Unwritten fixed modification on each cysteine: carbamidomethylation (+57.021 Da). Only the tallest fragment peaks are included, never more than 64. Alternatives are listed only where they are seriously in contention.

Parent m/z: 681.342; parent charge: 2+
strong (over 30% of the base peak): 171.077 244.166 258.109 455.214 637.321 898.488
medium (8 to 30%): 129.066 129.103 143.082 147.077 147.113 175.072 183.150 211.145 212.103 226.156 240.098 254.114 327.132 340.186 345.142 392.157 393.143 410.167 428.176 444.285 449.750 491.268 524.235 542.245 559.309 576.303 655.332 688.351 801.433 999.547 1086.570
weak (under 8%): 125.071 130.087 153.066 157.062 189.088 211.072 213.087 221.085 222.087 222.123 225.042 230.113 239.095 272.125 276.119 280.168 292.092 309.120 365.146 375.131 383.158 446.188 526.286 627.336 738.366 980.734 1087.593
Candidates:
- SSTSTPLEDSIPK, 99%
Modified residues: none
Elemental formula: C57H96N14O24
Share of listed intensity explained: 68%
Bond coverage: 10 of 12
Ion assignments:
129.103 y1-18
130.087 y1-17
147.077 a2
147.113 y1
157.062 b2-18
171.077 int(ST-18)
175.072 b2
183.150 int(PL-28)
189.088 int(ST)
211.145 int(PL)
226.156 y2-18
244.166 y2
258.109 b3-18
276.119 b3
340.186 int(PLE)
345.142 b4-18
444.285 y4
446.188 b5-18
449.750 y8^2
455.214 int(PLED)
491.268 y9-18^2
542.245 int(PLEDS)
559.309 y5
655.332 int(PLEDSI)
688.351 y6
801.433 y7
898.488 y8
999.547 y9
1086.570 y10

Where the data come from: The biological source of the sample is Homo sapiens. Spectra were acquired by HCD fragmentation.